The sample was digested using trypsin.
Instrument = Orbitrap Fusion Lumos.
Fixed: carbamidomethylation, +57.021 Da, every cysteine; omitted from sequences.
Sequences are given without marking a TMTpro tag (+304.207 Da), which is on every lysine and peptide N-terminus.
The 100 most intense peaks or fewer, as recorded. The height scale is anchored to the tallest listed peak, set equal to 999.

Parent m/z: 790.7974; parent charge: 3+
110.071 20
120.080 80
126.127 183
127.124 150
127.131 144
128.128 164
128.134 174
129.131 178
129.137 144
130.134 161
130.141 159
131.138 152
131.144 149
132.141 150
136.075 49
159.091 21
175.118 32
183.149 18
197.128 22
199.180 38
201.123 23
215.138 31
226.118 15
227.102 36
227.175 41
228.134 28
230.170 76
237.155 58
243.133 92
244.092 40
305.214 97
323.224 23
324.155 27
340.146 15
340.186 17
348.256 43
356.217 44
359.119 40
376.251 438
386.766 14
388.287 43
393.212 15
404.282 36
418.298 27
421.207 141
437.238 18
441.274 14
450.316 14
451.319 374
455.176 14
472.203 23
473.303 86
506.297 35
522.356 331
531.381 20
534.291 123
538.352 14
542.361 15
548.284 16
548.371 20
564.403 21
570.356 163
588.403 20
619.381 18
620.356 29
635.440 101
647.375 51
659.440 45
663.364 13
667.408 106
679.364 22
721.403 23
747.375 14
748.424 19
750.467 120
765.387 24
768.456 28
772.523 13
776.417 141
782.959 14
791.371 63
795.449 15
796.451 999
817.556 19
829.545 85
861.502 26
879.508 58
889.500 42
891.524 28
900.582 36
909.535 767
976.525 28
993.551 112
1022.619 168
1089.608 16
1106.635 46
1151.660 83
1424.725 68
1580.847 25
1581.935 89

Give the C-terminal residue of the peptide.
K = lysine.

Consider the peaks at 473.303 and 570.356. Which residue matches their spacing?
The difference is 97.053, which corresponds to proline (P), residue mass 97.053.

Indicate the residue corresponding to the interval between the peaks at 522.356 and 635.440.
A difference of 113.084 is observed; it matches leucine or isoleucine (L/I), residue mass 113.084.

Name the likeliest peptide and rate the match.
APPPELLEIINEDIAK
Estimated probability: 99%
Runners-up: -

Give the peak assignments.
tag reporter: 126.127
tag reporter: 127.124
tag reporter: 127.131
tag reporter: 128.128
tag reporter: 128.134
tag reporter: 129.131
tag reporter: 129.137
tag reporter: 130.134
tag reporter: 130.141
tag reporter: 131.138
tag reporter: 131.144
tag reporter: 132.141
int(LL-CO): 199.180
int(EL-CO): 215.138
int(PE): 227.102
int(LL): 227.175
int(IN): 228.134
int(EL): 243.133
int(NE): 244.092
cleaved tag: 305.214
int(PPE): 324.155
int(PEL): 340.186
a1+: 348.256
int(ELL): 356.217
int(NED): 359.119
b1+: 376.251
int(PPPE): 421.207
int(PPEL): 437.238
y1+: 451.319
int(INED): 472.203
b2+: 473.303
y2+: 522.356
int(PPPEL): 534.291
a3+: 542.361
b3+: 570.356
y3+: 635.440
int(PPPELL): 647.375
b4+: 667.408
int(PPELLE): 679.364
y4+: 750.467
a5+: 768.456
b5+: 796.451
y5-H2O+: 861.502
y5+: 879.508
b6-H2O+: 891.524
b6+: 909.535
y6-NH3+: 976.525
y6+: 993.551
b7+: 1022.619
y7-NH3+: 1089.608
y7+: 1106.635
b8+: 1151.660

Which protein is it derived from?
Protein disulfide-isomerase A6 (Pdia6, Q922R8), residues 273 to 288.

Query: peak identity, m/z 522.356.
It is y2+ at m/z 522.356: the last 2 residues (AK), charge 1+.